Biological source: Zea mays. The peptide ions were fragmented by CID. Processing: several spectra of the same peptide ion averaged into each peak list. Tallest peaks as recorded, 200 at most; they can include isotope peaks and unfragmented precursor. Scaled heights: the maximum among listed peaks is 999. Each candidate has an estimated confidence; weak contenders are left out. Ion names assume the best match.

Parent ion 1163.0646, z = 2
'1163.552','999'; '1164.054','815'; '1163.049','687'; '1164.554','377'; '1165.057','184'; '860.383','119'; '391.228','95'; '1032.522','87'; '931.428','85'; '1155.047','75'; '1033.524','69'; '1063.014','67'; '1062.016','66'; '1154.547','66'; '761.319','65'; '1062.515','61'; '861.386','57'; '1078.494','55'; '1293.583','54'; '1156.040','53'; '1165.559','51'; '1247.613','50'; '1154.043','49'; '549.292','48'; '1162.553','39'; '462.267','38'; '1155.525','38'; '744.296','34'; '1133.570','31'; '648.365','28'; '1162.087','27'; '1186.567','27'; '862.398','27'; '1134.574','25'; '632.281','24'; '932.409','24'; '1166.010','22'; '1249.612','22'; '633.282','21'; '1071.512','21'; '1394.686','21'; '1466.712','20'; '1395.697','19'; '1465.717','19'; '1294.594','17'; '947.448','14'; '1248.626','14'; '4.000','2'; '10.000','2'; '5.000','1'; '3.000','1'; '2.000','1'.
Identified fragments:
1163.552,parent++ iso1
1164.054,parent++ iso2
1163.049,parent++
1164.554,parent++ iso3
860.383,b8
391.228,y3
1032.522,y10
931.428,b9
1155.047,parent-H2O++ iso2
1033.524,y10 iso1
1063.014,y20++ iso2
1062.016,y20++
1154.547,parent-H2O++ iso1
761.319,b7
1062.515,y20++ iso1
861.386,b8 iso1
1078.494,b10
1293.583,b12
1247.613,y12
1154.043,parent-H2O++
549.292,y5
462.267,y4
744.296,b7-NH3
1133.570,y11
648.365,y6
862.398,b8 iso2
1134.574,y11 iso1
632.281,b6
1394.686,y13
1466.712,y14 iso1
1395.697,y13 iso1
1465.717,y14
1294.594,b12 iso1
1248.626,y12 iso1
Putative IDs:
#1 MAGPFQEVAFNTPEGTVSAPFK (99%)
Modifications: none | Chemical formula: C106H157N25O32S | Theoretical neutral mass: 2324.1147 Da | Matched intensity: 89% | Backbone bonds with an ion: 12 of 21 | Stretches of unproven order: M1-A2, G3-Q6, P13-T16, P20-K22